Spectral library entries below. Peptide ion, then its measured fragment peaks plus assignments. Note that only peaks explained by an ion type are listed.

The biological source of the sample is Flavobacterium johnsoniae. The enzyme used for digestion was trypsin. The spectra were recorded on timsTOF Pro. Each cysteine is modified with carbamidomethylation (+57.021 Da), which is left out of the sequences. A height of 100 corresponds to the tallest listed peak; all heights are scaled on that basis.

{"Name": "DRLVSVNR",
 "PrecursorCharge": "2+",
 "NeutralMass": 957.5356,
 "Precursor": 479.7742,
 "peaks": {"255.109": [2, "b(2)-NH3"],"368.196": [1, "b(3)-NH3"],"475.261": [4, "y(4)"],"484.290": [1, "b(4)"],"543.326": [1, "a(5)"],"571.322": [3, "b(5)"],"574.332": [4, "y(5)"],"642.400": [2, "a(6)"],"670.392": [3, "b(6)"],"687.418": [6, "y(6)"],"843.520": [12, "y(7)"],"958.546": [100, "p"]}}
Estimated probability: 99%